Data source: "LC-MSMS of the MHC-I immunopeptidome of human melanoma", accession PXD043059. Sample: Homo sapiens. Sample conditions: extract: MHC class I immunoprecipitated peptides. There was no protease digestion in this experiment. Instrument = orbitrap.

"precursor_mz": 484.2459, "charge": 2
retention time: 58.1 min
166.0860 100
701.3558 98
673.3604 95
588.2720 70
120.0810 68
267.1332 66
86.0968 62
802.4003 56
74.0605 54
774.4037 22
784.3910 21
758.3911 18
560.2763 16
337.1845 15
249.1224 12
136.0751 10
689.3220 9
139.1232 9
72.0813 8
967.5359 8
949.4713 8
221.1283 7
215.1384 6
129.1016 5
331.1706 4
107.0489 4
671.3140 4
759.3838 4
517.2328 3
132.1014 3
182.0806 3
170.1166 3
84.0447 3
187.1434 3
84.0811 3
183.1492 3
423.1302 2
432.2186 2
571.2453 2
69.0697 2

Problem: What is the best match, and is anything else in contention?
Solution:
1. SSREGAITF | 99%

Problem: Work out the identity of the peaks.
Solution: immonium T at 74.06, immonium E-H2O at 84.04, immonium L/I at 86.10, immonium F at 120.08, y1 at 166.09, internal IT-CO at 187.14, internal IT at 215.14, y2-H2O at 249.12, y2 at 267.13, b3 at 331.17, y8-NH3(2+) at 432.22, b5 at 517.23, a6 at 560.28, b6-NH3 at 571.25, b6 at 588.27, a7 at 673.36, b7 at 701.36, a8 at 774.40, b8-H2O at 784.39, b8 at 802.40

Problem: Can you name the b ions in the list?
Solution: b3, b5, b6, b7 and b8.

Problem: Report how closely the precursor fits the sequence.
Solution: m/z calculated: 484.2458. Resulting error: +0.2 ppm.

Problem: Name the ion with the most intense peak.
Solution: The peak at m/z 166.0860 is assigned to y1, which represents the last residue (F), charge 1+.